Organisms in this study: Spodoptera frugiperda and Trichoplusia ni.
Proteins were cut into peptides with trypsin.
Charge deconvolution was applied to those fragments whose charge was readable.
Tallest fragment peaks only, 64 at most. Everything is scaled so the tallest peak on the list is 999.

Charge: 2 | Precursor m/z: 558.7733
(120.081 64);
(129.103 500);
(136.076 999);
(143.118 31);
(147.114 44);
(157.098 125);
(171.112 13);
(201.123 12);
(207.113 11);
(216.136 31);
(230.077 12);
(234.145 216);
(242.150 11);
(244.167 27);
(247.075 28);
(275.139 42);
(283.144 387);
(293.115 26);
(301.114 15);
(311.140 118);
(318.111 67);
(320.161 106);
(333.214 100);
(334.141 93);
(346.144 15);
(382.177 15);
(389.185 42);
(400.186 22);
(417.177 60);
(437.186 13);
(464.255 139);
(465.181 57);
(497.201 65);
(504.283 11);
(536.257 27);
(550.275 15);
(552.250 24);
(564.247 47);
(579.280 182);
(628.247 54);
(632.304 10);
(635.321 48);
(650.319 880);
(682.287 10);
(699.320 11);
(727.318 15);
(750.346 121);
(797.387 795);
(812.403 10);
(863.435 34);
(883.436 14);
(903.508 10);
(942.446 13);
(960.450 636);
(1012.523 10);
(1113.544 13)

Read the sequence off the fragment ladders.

Neutral precursor mass: 1115.532 Da, from m/z 558.7733 at charge 2+.

y fragments, read from the C-terminus, starting with one water and one proton (19.018):
y1 147.114: +128.096 = K
y2 234.145: +87.031 = S
y3 333.214: +99.069 = V
y4 464.255: +131.041 = M
y5 579.280: +115.025 = D
y6 650.319: +71.039 = A
y7 797.387: +147.068 = F
y8 960.450: +163.063 = Y
Beyond the last y ion, up to the whole peptide (MH+): 156.09 = possibly R, or G + V

b ladder, read from the N-terminal end, beginning with a proton (1.007):
b? 157.098: +156.091 = possibly R, or G + V
b? 320.161: +163.063 = Y

Reading, N- to C-terminus: <gap 156.091>YFADMVSK (unresolved stretches are given as masses).

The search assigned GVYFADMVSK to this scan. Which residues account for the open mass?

GV weighs 156.090, for the gap of 156.091.
Whole peptide: calculated 1115.532 Da, measured 1115.532.

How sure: 0.99
Fragment matches: 147.114: y1 | 234.145: y2 | 333.214: y3 | 464.255: y4 | 579.280: y5 | 650.319: y6 | 797.387: y7 | 960.450: y8 | 157.098: b2 | 320.161: b3 | 216.136: y2-H2O | 632.304: y6-H2O | 942.446: y8-H2O | 129.103: a2 | 247.075: DM internal | 283.144: YF-CO internal | 311.140: YF internal | 318.111: ADM internal | 334.141: FAD internal | 346.144: DMV internal | 382.177: YFA internal | 417.177: ADMV internal | 465.181: FADM internal | 497.201: YFAD internal | 120.081: immonium F | 136.076: immonium Y